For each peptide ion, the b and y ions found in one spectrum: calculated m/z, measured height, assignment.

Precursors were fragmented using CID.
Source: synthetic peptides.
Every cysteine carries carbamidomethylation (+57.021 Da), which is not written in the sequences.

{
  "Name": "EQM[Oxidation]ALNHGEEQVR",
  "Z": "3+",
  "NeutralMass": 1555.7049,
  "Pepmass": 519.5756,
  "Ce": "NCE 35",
  "mass_to_charge": [175.12, 201.63, 258.11, 266.15, 274.19, 330.67, 359.18, 402.25, 405.14, 420.69, 427.71, 449.20, 476.18, 484.73, 531.29, 541.27, 576.79, 589.27, 642.27, 650.31, 660.33, 691.80, 703.31, 714.34, 717.35, 840.37, 854.41, 968.45, 1026.43],
  "i": [1.50, 0.22, 1.63, 1.15, 1.76, 0.39, 0.92, 4.62, 0.32, 0.78, 14.77, 0.60, 5.99, 100.00, 11.34, 71.97, 61.47, 0.35, 1.62, 71.83, 1.38, 0.32, 0.22, 0.34, 4.69, 0.04, 0.28, 0.05, 0.07],
  "label": ["y1", "y3^2", "b2", "y4^2", "y2", "y5^2", "y6^2", "y3", "b3", "b7^2", "y7^2", "b8^2", "b4", "y8^2", "y4", "y9^2", "y10^2", "b5", "b11^2", "y11^2", "y5", "b12^2", "b6", "y12^2", "y6", "b7", "y7", "y8", "b9"]
}

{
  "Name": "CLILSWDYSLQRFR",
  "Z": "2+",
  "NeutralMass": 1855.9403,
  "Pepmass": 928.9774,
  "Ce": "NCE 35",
  "mass_to_charge": [274.12, 322.19, 387.21, 478.29, 485.27, 500.29, 587.32, 606.35, 679.34, 719.43, 735.88, 768.39, 773.40, 792.42, 806.46, 848.96, 888.43, 969.53, 1051.49, 1084.55, 1138.52, 1270.63, 1357.66, 1379.67, 1470.75, 1535.77, 1682.84],
  "i": [4.45, 2.32, 21.80, 6.28, 26.81, 7.09, 6.75, 2.15, 4.29, 7.62, 3.70, 3.38, 4.48, 9.15, 6.54, 8.14, 30.96, 100.00, 1.47, 5.33, 1.28, 6.64, 3.74, 1.36, 0.18, 2.72, 6.86],
  "label": ["b2", "y2", "b3", "y3", "y7^2", "b4", "b5", "y4", "y10^2", "y5", "y11^2", "b12^2", "b6", "y12^2", "y6", "y13^2", "b7", "y7", "b8", "y8", "b9", "y9", "y10", "b11", "y11", "b12", "b13"]
}

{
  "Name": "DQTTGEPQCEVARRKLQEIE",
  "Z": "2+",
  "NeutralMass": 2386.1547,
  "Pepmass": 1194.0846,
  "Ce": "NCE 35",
  "mass_to_charge": [345.14, 390.19, 446.19, 503.21, 518.25, 621.37, 631.33, 632.25, 685.89, 729.30, 736.83, 759.42, 765.91, 857.36, 878.46, 878.92, 915.53, 935.47, 942.98, 971.49, 999.49, 1017.39, 1022.02, 1064.02, 1071.63, 1072.54, 1120.56, 1136.57, 1142.66, 1146.44, 1241.73, 1245.51, 1316.54, 1370.78, 1472.64, 1530.81, 1628.74, 1658.86, 1755.92, 1756.84, 1869.92, 1884.96, 1997.98],
  "i": [0.06, 0.13, 0.11, 0.18, 0.39, 0.27, 0.38, 0.67, 0.51, 0.45, 0.54, 2.85, 0.75, 1.79, 45.17, 45.17, 4.87, 1.53, 1.46, 3.07, 3.26, 0.58, 2.78, 20.52, 3.26, 6.45, 14.01, 100.00, 1.25, 0.53, 3.88, 0.25, 0.16, 0.61, 2.66, 0.30, 0.79, 0.14, 0.50, 0.23, 0.04, 0.19, 0.02],
  "label": ["b3", "y3", "b4", "b5", "y4", "y10^2", "y5", "b6", "y11^2", "b7", "b13^2", "y6", "y12^2", "b8", "y14^2", "b15^2", "y7", "b16^2", "y15^2", "y16^2", "b17^2", "b9", "y17^2", "b18^2", "y8", "y18^2", "b19^2", "y19^2", "y9", "b10", "y10", "b11", "b12", "y11", "b13", "y12", "b14", "y13", "y14", "b15", "b16", "y15", "b17"]
}

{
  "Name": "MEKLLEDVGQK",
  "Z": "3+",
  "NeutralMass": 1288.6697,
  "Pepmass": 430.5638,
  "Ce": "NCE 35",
  "mass_to_charge": [138.09, 147.11, 195.10, 216.13, 251.64, 261.09, 273.65, 275.17, 308.18, 332.19, 338.17, 372.70, 389.19, 394.71, 431.26, 451.25, 479.75, 502.27, 508.26, 515.30, 546.29, 572.29, 579.82, 615.35, 675.33, 744.40, 788.41, 859.42, 901.50, 958.49, 1015.51],
  "i": [0.04, 1.51, 0.30, 2.04, 0.04, 5.49, 1.55, 0.92, 3.99, 21.19, 1.13, 6.68, 0.93, 1.60, 0.14, 0.19, 4.40, 2.78, 0.54, 35.45, 18.85, 2.49, 100.00, 4.55, 8.41, 2.94, 1.56, 3.38, 2.67, 0.33, 0.16],
  "label": ["y2^2", "y1", "b3^2", "y4^2", "b4^2", "b2", "y5^2", "y2", "b5^2", "y3", "y6^2", "b6^2", "b3", "y7^2", "y4", "y8^2", "b8^2", "b4", "b9^2", "y9^2", "y5", "b10^2", "y10^2", "b5", "y6", "b6", "y7", "b7", "y8", "b8", "b9"]
}

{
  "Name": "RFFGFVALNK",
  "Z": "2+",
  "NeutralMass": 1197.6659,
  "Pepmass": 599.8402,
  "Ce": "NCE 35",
  "mass_to_charge": [261.16, 304.18, 328.17, 346.21, 374.24, 377.71, 413.22, 445.28, 451.25, 469.77, 508.27, 521.79, 526.79, 544.35, 655.34, 691.41, 748.44, 754.40, 825.44, 895.50, 938.52, 1042.57, 1052.57],
  "i": [24.85, 1.19, 0.74, 0.50, 12.43, 4.35, 8.48, 14.61, 2.62, 3.39, 2.55, 0.48, 0.92, 6.68, 18.65, 1.43, 2.84, 47.73, 76.56, 2.64, 100.00, 6.63, 43.19],
  "label": ["y2", "b2", "b5^2", "y6^2", "y3", "b6^2", "b7^2", "y4", "b3", "b8^2", "b4", "y9^2", "b9^2", "y5", "b5", "y6", "y7", "b6", "b7", "y8", "b8", "y9", "b9"]
}

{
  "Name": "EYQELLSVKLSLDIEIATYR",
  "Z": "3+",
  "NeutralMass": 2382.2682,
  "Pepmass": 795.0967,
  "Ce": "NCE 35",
  "mass_to_charge": [255.64, 293.11, 312.18, 338.18, 421.17, 433.24, 439.23, 490.76, 510.27, 545.79, 547.30, 550.21, 602.33, 623.35, 647.36, 663.30, 702.39, 711.40, 752.39, 759.91, 760.94, 776.38, 861.00, 863.41, 865.48, 880.97, 917.54, 937.51, 962.48, 973.03, 980.50, 982.06, 1023.55, 1046.09, 1090.58, 1093.59, 1127.62, 1180.62, 1203.66, 1290.69, 1293.70, 1403.78, 1421.80, 1518.81, 1520.87, 1631.89, 1760.93],
  "i": [0.69, 0.17, 2.66, 6.76, 2.23, 2.98, 36.62, 2.38, 40.82, 2.08, 3.97, 3.88, 3.88, 31.69, 5.69, 12.57, 13.50, 20.54, 46.58, 31.96, 24.26, 100.00, 25.15, 9.89, 21.58, 30.20, 11.52, 26.00, 10.61, 13.93, 22.01, 13.70, 11.96, 8.20, 7.45, 8.43, 7.52, 6.65, 3.37, 3.01, 4.02, 1.85, 0.26, 3.01, 0.31, 0.42, 0.32],
  "label": ["y4^2", "b2", "y5^2", "y2", "b3", "y7^2", "y3", "y8^2", "y4", "b9^2", "y9^2", "b4", "b10^2", "y5", "y11^2", "b5", "b12^2", "y12^2", "y6", "b13^2", "y13^2", "b6", "y15^2", "b7", "y7", "b15^2", "y16^2", "b16^2", "b8", "b17^2", "y8", "y17^2", "b18^2", "y18^2", "b9", "y9", "y19^2", "y10", "b10", "b11", "y11", "b12", "y12", "b13", "y13", "b14", "b15"]
}

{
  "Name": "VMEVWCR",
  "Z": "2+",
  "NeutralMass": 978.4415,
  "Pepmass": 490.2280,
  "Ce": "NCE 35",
  "mass_to_charge": [175.12, 231.12, 335.15, 360.16, 375.17, 440.69, 459.23, 521.23, 620.30, 645.31, 749.34, 805.34, 880.38],
  "i": [3.06, 26.71, 7.76, 20.17, 1.98, 9.40, 24.13, 46.46, 28.71, 4.64, 100.00, 3.28, 4.46],
  "label": ["y1", "b2", "y2", "b3", "y5^2", "y6^2", "b4", "y3", "y4", "b5", "y5", "b6", "y6"]
}

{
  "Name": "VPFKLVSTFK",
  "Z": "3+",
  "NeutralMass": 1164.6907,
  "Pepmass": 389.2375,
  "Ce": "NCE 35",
  "mass_to_charge": [147.11, 197.13, 198.12, 236.65, 241.63, 291.17, 293.19, 294.18, 342.73, 344.20, 347.71, 395.23, 411.76, 472.29, 482.26, 485.29, 510.30, 533.82, 581.33, 585.38, 684.44, 694.41, 771.48, 822.51, 872.52, 969.58],
  "i": [0.26, 2.46, 0.53, 0.08, 0.35, 0.14, 0.54, 0.23, 4.58, 0.65, 0.60, 0.43, 0.02, 0.72, 5.11, 20.58, 0.17, 100.00, 0.89, 0.80, 0.26, 1.18, 0.02, 0.47, 0.06, 0.05],
  "label": ["y1", "b2", "y3^2", "b4^2", "y4^2", "y5^2", "b5^2", "y2", "b6^2", "b3", "y6^2", "y3", "y7^2", "b4", "y4", "y8^2", "b9^2", "y9^2", "y5", "b5", "b6", "y6", "b7", "y7", "b8", "y8"]
}

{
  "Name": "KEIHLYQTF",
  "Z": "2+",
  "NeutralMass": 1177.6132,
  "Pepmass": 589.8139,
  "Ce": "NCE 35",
  "mass_to_charge": [166.09, 258.14, 267.13, 311.19, 371.23, 395.19, 456.75, 461.25, 507.27, 508.29, 558.26, 621.37, 671.34, 784.44, 808.40, 912.49, 921.48, 1013.54, 1050.53],
  "i": [1.03, 3.81, 33.30, 0.54, 14.39, 10.11, 29.44, 0.64, 100.00, 36.60, 26.39, 63.04, 8.29, 37.50, 21.50, 57.52, 5.38, 5.65, 5.38],
  "label": ["y1", "b2", "y2", "b5^2", "b3", "y3", "b7^2", "y7^2", "b8^2", "b4", "y4", "b5", "y5", "b6", "y6", "b7", "y7", "b8", "y8"]
}

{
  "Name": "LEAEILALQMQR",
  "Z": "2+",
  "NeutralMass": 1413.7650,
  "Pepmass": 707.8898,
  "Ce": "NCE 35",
  "mass_to_charge": [243.13, 303.18, 314.17, 430.24, 434.22, 443.21, 551.31, 556.30, 562.28, 651.35, 669.38, 675.36, 740.42, 746.40, 853.50, 859.48, 972.57, 981.56, 1101.61, 1112.60, 1172.65, 1240.66, 1301.69],
  "i": [8.73, 15.62, 11.77, 6.39, 44.31, 13.42, 6.45, 22.49, 63.82, 40.67, 49.51, 100.00, 37.01, 67.29, 51.12, 38.18, 14.47, 25.46, 6.40, 19.58, 13.27, 20.39, 0.94],
  "label": ["b2", "y2", "b3", "y7^2", "y3", "b4", "y9^2", "b5", "y4", "y11^2", "b6", "y5", "b7", "y6", "b8", "y7", "y8", "b9", "y9", "b10", "y10", "b11", "y11"]
}

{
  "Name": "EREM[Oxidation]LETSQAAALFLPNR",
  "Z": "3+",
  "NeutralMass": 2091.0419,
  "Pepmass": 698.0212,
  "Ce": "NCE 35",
  "mass_to_charge": [281.62, 286.15, 289.16, 338.16, 380.23, 386.21, 402.68, 415.19, 415.75, 451.27, 453.21, 486.78, 496.72, 499.30, 560.75, 562.23, 594.33, 596.27, 631.79, 644.85, 646.37, 667.31, 675.31, 723.85, 759.45, 765.92, 797.38, 804.36, 830.49, 839.44, 853.92, 901.53, 902.45, 905.40, 959.47, 972.56, 992.44, 1100.62, 1120.49, 1187.65, 1191.53, 1262.57, 1288.70, 1333.61, 1446.69],
  "i": [0.31, 1.06, 0.26, 0.32, 1.01, 50.83, 0.66, 0.50, 0.81, 0.60, 0.75, 0.74, 1.29, 41.38, 3.20, 1.08, 1.94, 12.13, 19.09, 4.61, 59.72, 41.63, 7.76, 67.38, 19.03, 2.53, 71.63, 2.18, 11.76, 5.32, 100.00, 7.07, 5.79, 1.33, 1.55, 3.21, 0.63, 1.83, 0.71, 0.16, 0.63, 0.72, 0.85, 0.75, 0.15],
  "label": ["b4^2", "b2", "y2", "b5^2", "y6^2", "y3", "b6^2", "b3", "y7^2", "y8^2", "b7^2", "y9^2", "b8^2", "y4", "b9^2", "b4", "y11^2", "b10^2", "b11^2", "y12^2", "y5", "b12^2", "b5", "b13^2", "y6", "y14^2", "b14^2", "b6", "y7", "y15^2", "b15^2", "y8", "b16^2", "b7", "b17^2", "y9", "b8", "y10", "b9", "y11", "b10", "b11", "y12", "b12", "b13"]
}